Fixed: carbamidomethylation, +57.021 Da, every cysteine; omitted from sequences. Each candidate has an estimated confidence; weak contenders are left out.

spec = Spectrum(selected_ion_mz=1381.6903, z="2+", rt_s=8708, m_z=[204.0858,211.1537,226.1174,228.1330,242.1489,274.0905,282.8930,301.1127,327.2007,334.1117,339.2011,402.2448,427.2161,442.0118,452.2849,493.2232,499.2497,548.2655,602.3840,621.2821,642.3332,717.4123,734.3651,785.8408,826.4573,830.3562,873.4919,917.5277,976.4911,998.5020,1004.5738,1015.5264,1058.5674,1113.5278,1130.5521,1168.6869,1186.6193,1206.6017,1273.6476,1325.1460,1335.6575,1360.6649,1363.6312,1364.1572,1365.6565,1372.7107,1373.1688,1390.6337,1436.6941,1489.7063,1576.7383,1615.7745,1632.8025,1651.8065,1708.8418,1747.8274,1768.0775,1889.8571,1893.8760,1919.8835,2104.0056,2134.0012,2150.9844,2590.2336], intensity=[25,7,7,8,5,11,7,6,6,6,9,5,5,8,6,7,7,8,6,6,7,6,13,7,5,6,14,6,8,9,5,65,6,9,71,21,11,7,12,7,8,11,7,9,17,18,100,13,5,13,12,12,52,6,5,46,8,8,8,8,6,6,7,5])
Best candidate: RVFQQLAGDDMEVSPSELMNILNR (90%)
Mods: none; Elemental formula: C117H192N34O39S2; Mass error: +4.8 ppm; Share of listed intensity explained: 62%; Cleavages seen: 10 of 23; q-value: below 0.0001; Protein match: Calpain small 1a (capns1a, U5YQT2); Residues: 51-74; Protein's organism: Sparus aurata
Assigned peaks:
402.2448	y(3)
873.4919	y(7)
1186.6193	y(10)
1273.6476	y(11)
1372.7107	y(12)
1632.8025	y(14)
1747.8274	y(15)
1919.8835	y(17)
2104.0056	y(19)
1015.5264	b(9)
1130.5521	b(10)
1390.6337	b(12)
1489.7063	b(13)
1576.7383	b(14)
1889.8571	b(17)
2134.0012	b(19)
1615.7745	y(14)-17
642.3332	b(5)-17
826.4573	b(7)-17
998.5020	b(9)-17
1113.5278	b(10)-17
1373.1688	parent-17^2
228.1330	NI internal
242.1489	QL internal
427.2161	PSEL internal

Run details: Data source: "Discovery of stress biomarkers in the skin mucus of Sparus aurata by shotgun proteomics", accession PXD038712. The analysed material came from Sparus aurata. The sample: material: skin mucus; treatment: hypoxia. The proteins were cleaved with trypsin. Instrument used: Q Exactive.